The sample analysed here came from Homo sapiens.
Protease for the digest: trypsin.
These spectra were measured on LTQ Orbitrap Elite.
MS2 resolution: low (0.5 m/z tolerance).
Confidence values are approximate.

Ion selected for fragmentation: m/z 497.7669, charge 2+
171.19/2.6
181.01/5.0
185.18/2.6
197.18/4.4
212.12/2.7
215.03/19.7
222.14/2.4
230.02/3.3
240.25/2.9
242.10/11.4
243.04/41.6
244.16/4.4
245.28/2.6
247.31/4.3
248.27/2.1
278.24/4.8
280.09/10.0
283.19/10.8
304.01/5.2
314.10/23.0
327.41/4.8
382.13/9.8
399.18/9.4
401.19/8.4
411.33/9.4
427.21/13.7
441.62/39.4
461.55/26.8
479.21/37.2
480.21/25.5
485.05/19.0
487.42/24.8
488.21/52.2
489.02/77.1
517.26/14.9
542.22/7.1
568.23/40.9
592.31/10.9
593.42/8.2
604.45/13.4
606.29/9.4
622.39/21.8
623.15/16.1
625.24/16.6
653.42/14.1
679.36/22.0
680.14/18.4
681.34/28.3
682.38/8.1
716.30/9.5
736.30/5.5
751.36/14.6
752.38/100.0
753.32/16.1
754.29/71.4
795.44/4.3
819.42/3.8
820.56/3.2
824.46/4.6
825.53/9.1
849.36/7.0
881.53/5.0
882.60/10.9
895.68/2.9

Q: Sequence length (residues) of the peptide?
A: The peptide is 9 residues long.

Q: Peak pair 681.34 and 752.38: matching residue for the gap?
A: The gap equals 71.04 and corresponds to alanine (A), which has a residue mass of 71.04.

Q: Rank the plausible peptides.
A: LEALDANSR(+6.02) (confidence 0.99)

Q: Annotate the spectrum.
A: {"181.01": "y1", "215.03": "a2", "243.04": "b2", "314.10": "b3", "382.13": "y3", "399.18": "a4", "427.21": "b4", "441.62": "y8²⁺", "489.02": "prec-H2O²⁺", "542.22": "b5", "568.23": "y5", "681.34": "y6", "682.38": "y6+i", "752.38": "y7", "753.32": "y7+i", "881.53": "y8"}

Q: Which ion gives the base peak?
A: mz=752.38; ion=y7; description=the last 7 residues (ALDANSR), charge 1+

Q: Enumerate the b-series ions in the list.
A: b2, b3, b4 and b5.